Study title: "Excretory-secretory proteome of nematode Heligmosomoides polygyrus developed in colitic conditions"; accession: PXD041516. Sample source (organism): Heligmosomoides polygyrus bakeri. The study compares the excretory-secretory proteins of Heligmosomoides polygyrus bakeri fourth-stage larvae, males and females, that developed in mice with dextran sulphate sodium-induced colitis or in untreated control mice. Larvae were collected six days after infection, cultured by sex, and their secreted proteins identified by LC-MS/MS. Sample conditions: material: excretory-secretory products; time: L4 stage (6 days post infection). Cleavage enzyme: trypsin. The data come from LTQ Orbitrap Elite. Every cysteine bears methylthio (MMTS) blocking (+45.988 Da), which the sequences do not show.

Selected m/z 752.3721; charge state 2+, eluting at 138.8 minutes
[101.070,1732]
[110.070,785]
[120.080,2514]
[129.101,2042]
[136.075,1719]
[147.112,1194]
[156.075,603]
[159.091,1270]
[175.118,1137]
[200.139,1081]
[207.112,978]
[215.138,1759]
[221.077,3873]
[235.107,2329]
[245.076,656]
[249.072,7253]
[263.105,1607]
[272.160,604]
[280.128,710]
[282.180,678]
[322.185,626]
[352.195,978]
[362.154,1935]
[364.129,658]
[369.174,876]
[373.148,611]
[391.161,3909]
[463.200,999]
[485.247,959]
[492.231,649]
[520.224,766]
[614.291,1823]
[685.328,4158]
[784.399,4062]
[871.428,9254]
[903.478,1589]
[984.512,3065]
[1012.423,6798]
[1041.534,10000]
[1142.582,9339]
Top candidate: VCLTGLSVAEYFR (0.99)
Mods: only the fixed ones
Error: +2.3 ppm
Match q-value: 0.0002
Residues the ladder does not order: V1-C2
Peak identities: 1041.534 is y9, 1142.582 is y10, 871.428 is y7, 249.072 is b2, 685.328 is y5, 784.399 is y6, 221.077 is a2, 984.512 is y8, 120.080 is Imm-F, 362.154 is b3, 614.291 is y4, 215.138 is internal-LT, 136.075 is Imm-Y, 175.118 is y1, 463.200 is b4, 485.247 is y3, 520.224 is b5, 492.231 is a5, 322.185 is y2, 272.160 is internal-LTG